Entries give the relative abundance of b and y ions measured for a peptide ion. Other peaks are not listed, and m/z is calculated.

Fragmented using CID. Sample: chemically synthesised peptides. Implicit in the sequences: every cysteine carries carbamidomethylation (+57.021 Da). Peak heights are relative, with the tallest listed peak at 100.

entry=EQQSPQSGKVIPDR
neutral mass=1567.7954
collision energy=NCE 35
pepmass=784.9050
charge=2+
# m/e  Abund  Annotation
1394.691  20  b13
1311.702  6  y12
1183.643  57  y11
1182.611  75  b11
1096.611  74  y10
1069.527  21  b10
999.558  4  y9
970.459  2  b9
871.500  17  y8
842.364  2  b8
727.446  10  y6
720.384  26  y13²⁺
698.310  6  b6
656.354  17  y12²⁺
640.336  2  b12²⁺
599.351  25  y5
592.325  16  y11²⁺
591.809  1  b11²⁺
570.252  1  b5
548.809  11  y10²⁺
535.267  2  b10²⁺
500.283  48  y4
485.733  2  b9²⁺
473.199  1  b4
392.737  1  y7²⁺
387.199  100  y3
386.167  2  b3
258.108  1  b2
END

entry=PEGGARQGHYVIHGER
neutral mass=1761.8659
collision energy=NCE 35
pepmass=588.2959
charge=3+
# m/e  Abund  Annotation
890.423  7  b9
873.458  14  y7
833.414  37  y15²⁺
794.884  15  b15²⁺
768.893  100  y14²⁺
753.364  3  b8
740.382  6  y13²⁺
730.363  4  b14²⁺
711.871  8  y12²⁺
710.394  25  y6
701.852  9  b13²⁺
696.342  1  b7
676.353  3  y11²⁺
633.323  13  b12²⁺
611.326  25  y5
576.781  60  b11²⁺
568.284  9  b6
534.273  16  y9²⁺
527.247  40  b10²⁺
505.762  5  y8²⁺
498.242  22  y4
445.715  23  b9²⁺
437.233  8  y7²⁺
412.183  1  b5
361.183  6  y3
355.701  1  y6²⁺
341.146  1  b4
306.167  2  y5²⁺
249.625  1  y4²⁺
227.103  5  b2
175.119  2  y1
END

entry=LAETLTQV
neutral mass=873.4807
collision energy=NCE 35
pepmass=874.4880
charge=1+
# m/e  Abund  Annotation
757.409  100  b7
690.367  9  y6
629.350  39  b6
561.324  14  y5
528.303  48  b5
460.277  7  y4
415.219  8  b4
347.193  9  y3
314.171  3  b3
END

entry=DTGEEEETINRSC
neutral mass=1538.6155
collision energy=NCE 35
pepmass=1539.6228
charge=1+
# m/e  Abund  Annotation
1424.596  100  y12
1361.582  6  b12
1323.548  7  y11
1274.550  6  b11
1266.527  2  y10
1137.484  12  y9
1008.441  11  y8
879.399  9  y7
750.356  9  y6
END

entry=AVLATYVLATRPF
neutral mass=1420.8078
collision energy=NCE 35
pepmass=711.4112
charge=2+
# m/e  Abund  Annotation
1159.683  100  b11
1003.582  11  b10
902.535  6  b9
831.497  5  b8
803.477  2  y7
704.409  1  y6
675.893  1  y12²⁺
628.872  2  b12²⁺
626.358  2  y11²⁺
619.345  2  b6
591.325  6  y5
580.345  7  b11²⁺
520.288  7  y4
419.240  10  y3
263.139  41  y2
END

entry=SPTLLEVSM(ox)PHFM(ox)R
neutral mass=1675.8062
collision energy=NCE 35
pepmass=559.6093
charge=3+
# m/e  Abund  Annotation
937.402  2  y7
827.451  4  b8
751.855  2  b13²⁺
746.868  32  y12²⁺
740.419  3  b7
703.334  7  y5
696.344  27  y11²⁺
641.350  7  b6
639.802  100  y10²⁺
583.260  52  y9²⁺
518.739  23  y8²⁺
512.308  12  b5
469.223  13  y3
425.689  13  y6²⁺
399.224  8  b4
352.171  4  y5²⁺
303.644  2  y4²⁺
286.140  3  b3
185.092  2  b2
END

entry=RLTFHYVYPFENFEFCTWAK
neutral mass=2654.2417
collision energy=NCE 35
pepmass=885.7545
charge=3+
# m/e  Abund  Annotation
1837.825  2  y14
1738.757  9  y13
1575.694  38  y12
1478.641  5  y11
1453.726  2  b11
1331.573  12  y10
1324.684  1  b10
1255.075  6  b19²⁺
1219.557  10  b18²⁺
1202.530  22  y9
1126.517  9  b17²⁺
1088.487  18  y8
1080.562  80  b8
1075.993  5  b16²⁺
1069.477  3  y16²⁺
1000.948  3  y15²⁺
995.978  11  b15²⁺
941.419  28  y7
922.444  23  b14²⁺
919.416  5  y14²⁺
917.499  41  b7
869.882  49  y13²⁺
857.922  27  b13²⁺
818.431  8  b6
812.376  25  y6
788.350  100  y12²⁺
784.388  28  b12²⁺
739.824  3  y11²⁺
727.367  29  b11²⁺
666.290  5  y10²⁺
665.308  10  y5
662.846  8  b10²⁺
655.367  33  b5
589.311  10  b9²⁺
540.785  33  b8²⁺
518.309  11  b4
505.277  5  y4
459.253  46  b7²⁺
409.719  38  b6²⁺
404.229  3  y3
328.187  11  b5²⁺
END